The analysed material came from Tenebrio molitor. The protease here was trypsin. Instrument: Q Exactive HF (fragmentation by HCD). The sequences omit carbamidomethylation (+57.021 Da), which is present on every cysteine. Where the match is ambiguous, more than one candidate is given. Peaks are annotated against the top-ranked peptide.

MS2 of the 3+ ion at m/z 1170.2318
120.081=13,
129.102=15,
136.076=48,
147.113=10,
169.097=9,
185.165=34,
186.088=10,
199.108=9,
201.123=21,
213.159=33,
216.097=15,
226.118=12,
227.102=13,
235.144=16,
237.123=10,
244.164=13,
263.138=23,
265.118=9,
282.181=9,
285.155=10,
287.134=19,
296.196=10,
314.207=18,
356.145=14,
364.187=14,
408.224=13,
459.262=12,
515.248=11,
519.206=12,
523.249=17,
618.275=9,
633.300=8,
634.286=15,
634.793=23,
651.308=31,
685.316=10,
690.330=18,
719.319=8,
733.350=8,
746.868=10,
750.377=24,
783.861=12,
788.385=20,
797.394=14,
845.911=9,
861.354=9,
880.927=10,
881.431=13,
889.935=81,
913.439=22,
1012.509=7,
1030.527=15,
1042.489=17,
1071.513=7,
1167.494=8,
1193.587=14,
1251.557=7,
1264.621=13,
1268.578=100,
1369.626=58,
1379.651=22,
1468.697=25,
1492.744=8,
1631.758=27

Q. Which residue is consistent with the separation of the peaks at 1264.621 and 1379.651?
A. A difference of 115.030 is observed; it matches aspartate (D), residue mass 115.027.

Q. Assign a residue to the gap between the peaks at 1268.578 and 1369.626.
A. That is a gap of 101.048, so it matches threonine (T) (residue mass 101.048).

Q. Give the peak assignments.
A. 120.081 [imm(F)], 129.102 [y1-H2O], 136.076 [imm(Y)], 147.113 [y1], 185.165 [a2], 186.088 [int(NA)], 199.108 [int(TP)], 201.123 [int(VT)], 213.159 [b2], 216.097 [int(TN)], 227.102 [int(PE)], 235.144 [int(VY-CO)], 237.123 [int(TY-CO)], 263.138 [int(VY)], 265.118 [int(TY)], 285.155 [int(NAV)], 287.134 [int(TNA)], 296.196 [b3-H2O], 314.207 [b3], 356.145 [int(PEE)], 364.187 [int(VTY)], 408.224 [y3], 459.262 [b4-H2O], 519.206 [int(PEEY)], 523.249 [y4], 618.275 [int(PEEYV)], 633.300 [y5-H2O], 634.286 [y5-NH3], 634.793 [y10^2+], 651.308 [y5], 685.316 [y11^2+], 690.330 [b11^2+], 733.350 [y6-NH3], 746.868 [b12^2+], 750.377 [y6], 788.385 [b13-H2O^2+], 797.394 [b13^2+], 845.911 [b14-NH3^2+], 880.927 [b15-H2O^2+], 881.431 [b15-H2O^2+ iso1], 889.935 [b15^2+], 913.439 [y7], 1012.509 [b8-H2O], 1030.527 [b8], 1042.489 [y8], 1193.587 [b9], 1251.557 [y10-NH3], 1264.621 [b10], 1268.578 [y10], 1369.626 [y11], 1379.651 [b11], 1468.697 [y12], 1492.744 [b12], 1631.758 [y13]

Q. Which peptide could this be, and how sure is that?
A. LVTYFDKYYADLTNAVYVTPEEYVQDNFK [almost certain, 99%]